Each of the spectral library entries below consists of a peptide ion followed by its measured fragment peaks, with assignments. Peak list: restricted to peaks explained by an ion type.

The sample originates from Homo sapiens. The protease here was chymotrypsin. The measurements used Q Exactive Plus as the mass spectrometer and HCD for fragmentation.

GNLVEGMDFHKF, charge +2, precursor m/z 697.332
110.0715 = 18 <imm H>; 120.0808 = 25 <imm F>; 155.0448 = 11 <b2-NH3>; 166.0860 = 23 <y1>; 172.0713 = 100 <b2>
257.1607 = 24 <a3>; 266.1604 = 21 <int(HK)>; 285.1558 = 97 <b3>; 294.1806 = 16 <y2>; 327.2019 = 16 <int(NLV)>
431.2394 = 20 <y3>; 578.3079 = 13 <y4>; 881.3940 = 34 <y7>; 992.4275 = 19 <y8-H2O>; 1010.4376 = 50 <y8>
1109.5051 = 25 <y9>
Probability correct: 0.99

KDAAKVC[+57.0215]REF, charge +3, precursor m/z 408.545
102.0552 = 21 <imm E>; 120.0809 = 85 <imm F>; 402.8689 = 58 <precursor-NH3³⁺>; 419.7156 = 25 <y6²⁺>; 455.2309 = 26 <y7²⁺>
490.7514 = 28 <y8²⁺>; 548.2650 = 100 <y9²⁺>; 611.2601 = 98 <y4>; 710.3281 = 83 <y5>; 838.4205 = 21 <y6>
Probability correct: 0.99

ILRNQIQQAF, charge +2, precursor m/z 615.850
101.0712 = 62 <imm Q>; 120.0808 = 73 <imm F>; 166.0859 = 98 <y1>; 199.1803 = 19 <a2>; 200.1026 = 18 <int(QA)>
237.1225 = 35 <y2>; 257.1241 = 20 <int(QQ)>; 313.1908 = 16 <b5²⁺>; 347.1709 = 29 <y3-H2O>; 369.7357 = 16 <b6²⁺>
383.2764 = 13 <b3>; 433.7627 = 33 <b7²⁺>; 489.2816 = 16 <b8-NH3²⁺>; 497.7918 = 25 <b8²⁺>; 533.3135 = 17 <b9²⁺>
625.3771 = 54 <b5>; 710.4647 = 52 <a6>; 738.4601 = 96 <b6>; 838.5199 = 19 <a7>; 866.5190 = 100 <b7>
966.5776 = 18 <a8>; 994.5779 = 33 <b8>; 1004.5284 = 12 <y8>; 1065.6067 = 13 <b9>
Probability correct: 0.99

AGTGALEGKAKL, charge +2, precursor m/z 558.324
129.0657 = 32 <b2>; 132.1019 = 43 <y1>; 212.1024 = 33 <b3-H2O>; 230.1131 = 54 <b3>; 260.1960 = 41 <y2>
269.1246 = 45 <b4-H2O>; 340.1615 = 61 <b5-H2O>; 453.2466 = 37 <b6-H2O>; 485.2886 = 37 <y10-H2O²⁺>; 516.3489 = 71 <y5>
549.3221 = 63 <precursor-H2O²⁺>; 627.3855 = 52 <y6-H2O>; 645.3932 = 88 <y6>; 758.4758 = 100 <y7>; 829.5117 = 34 <y8>
886.5355 = 51 <y9>
Probability correct: 0.99